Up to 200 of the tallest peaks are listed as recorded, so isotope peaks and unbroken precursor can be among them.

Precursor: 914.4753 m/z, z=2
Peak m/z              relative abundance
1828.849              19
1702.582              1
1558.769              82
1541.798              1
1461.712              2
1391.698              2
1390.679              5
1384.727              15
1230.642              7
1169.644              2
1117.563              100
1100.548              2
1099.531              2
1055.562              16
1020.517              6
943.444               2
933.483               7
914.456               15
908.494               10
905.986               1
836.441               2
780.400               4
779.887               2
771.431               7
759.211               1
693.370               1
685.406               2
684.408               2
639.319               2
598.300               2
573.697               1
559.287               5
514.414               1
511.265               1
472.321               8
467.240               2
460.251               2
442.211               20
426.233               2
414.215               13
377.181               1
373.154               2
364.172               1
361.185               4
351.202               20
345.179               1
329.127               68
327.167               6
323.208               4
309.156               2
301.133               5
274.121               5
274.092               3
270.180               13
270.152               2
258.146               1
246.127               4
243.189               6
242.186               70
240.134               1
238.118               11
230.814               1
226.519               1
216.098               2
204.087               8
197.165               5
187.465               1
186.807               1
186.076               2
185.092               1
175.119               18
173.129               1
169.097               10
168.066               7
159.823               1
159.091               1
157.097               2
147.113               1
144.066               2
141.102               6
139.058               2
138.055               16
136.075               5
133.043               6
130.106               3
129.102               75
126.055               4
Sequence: [+57.0215]-VIPAC[+57.0215]LPSPNYVVADR (80%)
Neutral mass: 1826.936 Da
Peak annotations: {"129.102": "a1", "130.106": "a1 M+1", "133.043": "immonium C(cam)", "136.075": "immonium Y", "141.102": "int(PA-CO)", "157.097": "b1", "169.097": "int(PA)", "175.119": "y1", "185.092": "int(PS)", "242.186": "a2", "243.189": "a2 M+1", "246.127": "int(C[+57.0215]L-CO)", "270.180": "b2", "274.121": "int(C[+57.0215]L)", "329.127": "int(PAC[+57.0215])", "361.185": "y3", "377.181": "int(NYV)", "442.211": "int(IPAC[+57.0215])", "460.251": "y4", "467.240": "y8 2+", "559.287": "y10 2+", "598.300": "b5", "693.370": "b6-H2O", "779.887": "y14 2+", "933.483": "y8", "1020.517": "y9", "1100.548": "y10-NH3", "1117.563": "y10", "1230.642": "y11", "1390.679": "y12", "1461.712": "y13", "1558.769": "y14"}

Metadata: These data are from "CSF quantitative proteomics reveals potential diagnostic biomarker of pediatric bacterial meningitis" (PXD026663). The analysed material came from Homo sapiens. Sample details: material: cerebrospinal fluid. The digest was prepared with trypsin. Acquired on Q Exactive. Processing: isotope clusters collapsed and converted to charge 1; other peaks left as measured.